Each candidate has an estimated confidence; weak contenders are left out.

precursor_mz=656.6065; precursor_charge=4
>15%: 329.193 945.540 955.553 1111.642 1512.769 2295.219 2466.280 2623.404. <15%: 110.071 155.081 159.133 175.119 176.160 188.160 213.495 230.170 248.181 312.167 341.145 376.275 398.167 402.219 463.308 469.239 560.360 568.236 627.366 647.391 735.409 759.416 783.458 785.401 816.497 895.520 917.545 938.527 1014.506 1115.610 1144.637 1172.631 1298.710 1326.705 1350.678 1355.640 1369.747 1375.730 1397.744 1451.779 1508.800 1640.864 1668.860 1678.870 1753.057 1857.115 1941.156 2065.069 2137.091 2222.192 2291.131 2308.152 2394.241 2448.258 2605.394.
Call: [+229.1629]-GDK[+229.1629]GEP[+15.9949]GGPGADGVPGK[+229.1629]DGPR
Confidence: 75%
Also possible: other 25%
Observed mass: 2622.397 Da
Fragment annotation:
2623.404  prec
329.193  y3
1111.642  y9
2295.219  b18
955.553  y7
1512.769  b12
945.540  b5
1172.631  b8
785.401  b13^2
230.170  intact tag
1678.870  y16
1326.705  b10
917.545  a5
627.366  int. PGK[+229.1629]D
402.219  b2
1668.860  b14
938.527  y7-NH3
1397.744  b11
1115.610  b7
175.119  y1
1451.779  y13
1640.864  a14
2222.192  y19
1144.637  a8
341.145  int. PGAD
1369.747  a11
1508.800  y14
816.497  b4
312.167  y3-NH3
155.081  int. GP
1298.710  a10
398.167  int. PGADG

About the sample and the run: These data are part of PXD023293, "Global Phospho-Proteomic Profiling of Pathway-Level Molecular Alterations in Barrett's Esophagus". The sample was prepared from Homo sapiens. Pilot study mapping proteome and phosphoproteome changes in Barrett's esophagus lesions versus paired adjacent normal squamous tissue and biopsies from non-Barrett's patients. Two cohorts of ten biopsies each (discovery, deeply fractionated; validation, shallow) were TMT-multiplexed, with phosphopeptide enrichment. Conditions of this sample: material: esophageal biopsy; multiplexed: Barrett's esophagus, paired adjacent normal and non-Barrett's control biopsies. Digestion of the proteins employed trypsin. Source instrument: Q Exactive HF-X. Fragments with a clear isotope pattern were recalculated as singly charged ions.